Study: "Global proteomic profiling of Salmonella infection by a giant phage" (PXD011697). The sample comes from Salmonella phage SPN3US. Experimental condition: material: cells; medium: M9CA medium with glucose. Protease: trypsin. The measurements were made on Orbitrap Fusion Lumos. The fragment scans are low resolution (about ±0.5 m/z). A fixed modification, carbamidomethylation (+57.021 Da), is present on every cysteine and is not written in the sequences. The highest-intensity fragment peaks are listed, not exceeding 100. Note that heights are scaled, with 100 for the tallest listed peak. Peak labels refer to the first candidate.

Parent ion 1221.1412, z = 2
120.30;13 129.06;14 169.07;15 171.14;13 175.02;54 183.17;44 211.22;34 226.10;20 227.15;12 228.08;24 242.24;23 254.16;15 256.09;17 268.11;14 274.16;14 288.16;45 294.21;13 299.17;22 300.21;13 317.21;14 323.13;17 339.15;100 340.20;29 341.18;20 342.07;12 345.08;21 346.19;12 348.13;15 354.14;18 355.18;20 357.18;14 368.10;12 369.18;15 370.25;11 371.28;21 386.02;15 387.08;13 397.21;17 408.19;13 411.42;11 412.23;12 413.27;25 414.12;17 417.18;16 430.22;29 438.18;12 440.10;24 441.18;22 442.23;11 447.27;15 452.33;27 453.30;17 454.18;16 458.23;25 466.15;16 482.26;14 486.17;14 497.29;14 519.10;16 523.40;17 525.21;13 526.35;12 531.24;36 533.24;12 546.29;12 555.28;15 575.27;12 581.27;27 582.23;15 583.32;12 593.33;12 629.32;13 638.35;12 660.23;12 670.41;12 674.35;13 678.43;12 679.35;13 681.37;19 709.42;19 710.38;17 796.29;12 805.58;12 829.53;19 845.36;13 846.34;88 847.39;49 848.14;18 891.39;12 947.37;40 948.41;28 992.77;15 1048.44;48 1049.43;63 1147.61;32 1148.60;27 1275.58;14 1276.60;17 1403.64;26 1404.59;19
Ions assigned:
ion	m/z
y1 +R	175.02
y2 +L	288.16
y3 +E	417.18
y4 +N	531.24
y7 +PAF	846.34
y8 +T	947.37
y9 +T	1048.44
y10 +V	1147.61
y11 +Q	1275.58
y11++	638.35
y13 +GA	1403.64
b2 +LG	171.14
b4 +TD	387.08
b5 +A	458.23
b6 +P	555.28
b8 +LQ	796.29
y5-H2O	660.23
b3-H2O	254.16
b4-H2O	369.18
b5-H2O	440.10
b9-H2O	891.39
b13-H2O	1276.60
a5	430.22
y7 13C	847.39
y8 13C	948.41
y10 13C	1148.60
y13 13C	1404.59
Leading candidate: LGTDAPLQLEGAQVTTPAFNELR
Conf.: high
Theoretical neutral mass: 2440.2598 Da
Precursor mass error: +3.3 ppm
Bond coverage: 15 of 22
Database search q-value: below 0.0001
Order not shown by the fragments: L1-G2, T3-D4, L7-Q8, L9-E10, G11-A12, P17-F19